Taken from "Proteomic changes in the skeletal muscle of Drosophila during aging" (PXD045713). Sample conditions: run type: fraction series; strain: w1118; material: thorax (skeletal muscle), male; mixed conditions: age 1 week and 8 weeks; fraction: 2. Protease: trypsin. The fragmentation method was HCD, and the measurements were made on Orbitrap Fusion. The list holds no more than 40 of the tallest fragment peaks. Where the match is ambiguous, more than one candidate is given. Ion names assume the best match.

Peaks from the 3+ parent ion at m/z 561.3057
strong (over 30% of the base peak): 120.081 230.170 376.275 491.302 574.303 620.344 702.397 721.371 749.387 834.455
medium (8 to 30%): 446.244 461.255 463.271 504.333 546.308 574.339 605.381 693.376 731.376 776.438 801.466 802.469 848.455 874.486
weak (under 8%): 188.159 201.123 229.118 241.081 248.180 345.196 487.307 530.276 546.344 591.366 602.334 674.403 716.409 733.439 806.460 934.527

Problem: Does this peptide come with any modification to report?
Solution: Yes, the peptide bears a TMT 6/10/11-plex tag on the N-terminus and a TMT 6/10/11-plex tag on K10.

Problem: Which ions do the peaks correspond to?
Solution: {"y1": 376.275, "y2": 491.302, "y3": 620.344, "y4": 749.387, "y5": 848.455, "b1": 345.196, "b2": 446.244, "b3": 574.303, "b4": 721.371, "b5": 834.455, "y3-H2O": 602.334, "y4-H2O": 731.376, "a3": 546.308, "a4": 693.376, "a5": 806.460, "VE-CO internal": 201.123, "VE internal": 229.118, "Imm-F": 120.081, "tag ion": 230.170}

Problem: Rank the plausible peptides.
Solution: [+229.1629]-DTQFLVEEDK[+229.1629]
Est. probability: 0.99

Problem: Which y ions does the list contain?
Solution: y1, y2, y3, y4 and y5.

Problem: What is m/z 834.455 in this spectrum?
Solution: The m/z 834.455 peak is b5, meaning the first 5 residues (DTQFL), charge 1+.